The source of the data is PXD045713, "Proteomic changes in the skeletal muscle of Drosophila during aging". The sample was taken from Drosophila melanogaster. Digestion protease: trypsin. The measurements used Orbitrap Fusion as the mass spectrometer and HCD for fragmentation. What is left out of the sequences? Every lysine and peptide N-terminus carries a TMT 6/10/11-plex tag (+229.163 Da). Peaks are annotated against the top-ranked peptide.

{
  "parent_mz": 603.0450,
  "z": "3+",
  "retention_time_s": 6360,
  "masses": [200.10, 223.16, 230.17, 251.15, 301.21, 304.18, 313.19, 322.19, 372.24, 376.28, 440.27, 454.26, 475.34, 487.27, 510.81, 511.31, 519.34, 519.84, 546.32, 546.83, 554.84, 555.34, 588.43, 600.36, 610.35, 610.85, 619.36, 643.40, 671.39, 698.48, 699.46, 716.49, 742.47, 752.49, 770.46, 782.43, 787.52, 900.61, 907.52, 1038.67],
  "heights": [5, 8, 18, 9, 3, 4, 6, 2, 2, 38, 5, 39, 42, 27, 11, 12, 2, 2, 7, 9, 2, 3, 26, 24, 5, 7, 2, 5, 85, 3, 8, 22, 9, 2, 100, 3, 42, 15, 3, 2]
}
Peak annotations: 200.10 int. AQ, 223.16 int. HL-CO, 230.17 intact tag, 251.15 int. HL, 301.21 b1, 313.19 int. LAQ, 322.19 int. HLA, 372.24 b2, 376.28 y1, 454.26 b7^2, 475.34 y2, 487.27 b3, 510.81 b8^2, 511.31 b8^2+i, 519.34 y7^2, 519.84 y7^2+i, 546.32 b9^2, 546.83 b9^2+i, 588.43 y3, 600.36 b4, 610.35 b10^2, 643.40 a5, 671.39 b5, 698.48 y4-H2O, 699.46 y4-NH3, 716.49 y4, 742.47 a6, 770.46 b6, 787.52 y5, 900.61 y6, 907.52 b7
Best match: AADLAVHLAQIVK
Certainty: almost certain, 99%
Modified residues: only the fixed ones | Formula: C77[13C]8H145N19[15N]2O21 | Error: -0.1 ppm | Matched intensity: 95% | Cleavages seen: 12 of 12 | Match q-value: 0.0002 | Protein match: Succinate--CoA ligase [ADP-forming] subunit beta, mitochondrial (ScsbetaA, Q95U38) | Residues: 422-434 | Organism: Drosophila melanogaster | Order not fixed by the main ion series: none